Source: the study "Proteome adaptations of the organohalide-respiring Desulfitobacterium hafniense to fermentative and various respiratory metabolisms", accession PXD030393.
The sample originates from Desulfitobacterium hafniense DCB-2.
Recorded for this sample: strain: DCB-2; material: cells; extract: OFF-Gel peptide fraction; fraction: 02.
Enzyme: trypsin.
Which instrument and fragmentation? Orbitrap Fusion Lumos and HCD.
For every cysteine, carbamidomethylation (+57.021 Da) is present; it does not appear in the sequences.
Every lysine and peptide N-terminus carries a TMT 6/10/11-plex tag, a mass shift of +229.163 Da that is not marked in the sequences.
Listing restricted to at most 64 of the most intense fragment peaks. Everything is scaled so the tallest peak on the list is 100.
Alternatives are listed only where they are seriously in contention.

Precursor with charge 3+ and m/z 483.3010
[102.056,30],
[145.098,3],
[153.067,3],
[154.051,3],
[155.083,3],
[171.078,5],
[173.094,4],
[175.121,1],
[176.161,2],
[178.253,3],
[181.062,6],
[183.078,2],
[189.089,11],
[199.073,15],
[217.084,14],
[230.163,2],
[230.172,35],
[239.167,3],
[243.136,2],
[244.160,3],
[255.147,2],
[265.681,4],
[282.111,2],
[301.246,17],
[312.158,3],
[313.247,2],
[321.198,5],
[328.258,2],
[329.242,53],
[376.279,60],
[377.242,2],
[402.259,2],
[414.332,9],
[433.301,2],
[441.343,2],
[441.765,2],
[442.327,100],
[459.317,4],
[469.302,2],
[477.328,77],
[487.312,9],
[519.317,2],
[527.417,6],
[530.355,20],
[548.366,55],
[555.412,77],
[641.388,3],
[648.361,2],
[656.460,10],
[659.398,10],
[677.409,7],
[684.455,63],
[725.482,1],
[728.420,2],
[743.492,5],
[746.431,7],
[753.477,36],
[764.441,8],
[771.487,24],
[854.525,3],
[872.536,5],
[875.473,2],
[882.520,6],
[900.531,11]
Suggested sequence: VILESEATK [confident]
PTMs: only the fixed ones; Chemical formula: C59[13C]8H116N12[15N]2O20; Monoisotopic mass: 1446.8699 Da; Precursor error: +7.7 ppm; Intensity explained: 91%; From protein: Transcriptional regulator, GntR family (Dhaf_2044, B8FRU3); Residues: 91-99; Protein's organism: Desulfitobacterium hafniense; Neutral mass: 1446.881 Da
Fragment ions:
mz,ion
102.056,imm E
145.098,internal AT-CO
155.083,internal AT-H2O
173.094,internal AT
189.089,internal ES-CO
199.073,internal ES-H2O
217.084,internal ES
230.163,y2-H2O++
230.172,intact tag
239.167,y2++
243.136,internal LE
265.681,y3-H2O++
301.246,a1
329.242,b1
376.279,y1
414.332,a2
442.327,b2
459.317,y2-H2O
477.328,y2
527.417,a3
530.355,y3-H2O
548.366,y3
555.412,b3
656.460,a4
659.398,y4-H2O
677.409,y4
684.455,b4
743.492,a5
746.431,y5-H2O
753.477,b5-H2O
764.441,y5
771.487,b5
872.536,a6
875.473,y6-H2O
882.520,b6-H2O
900.531,b6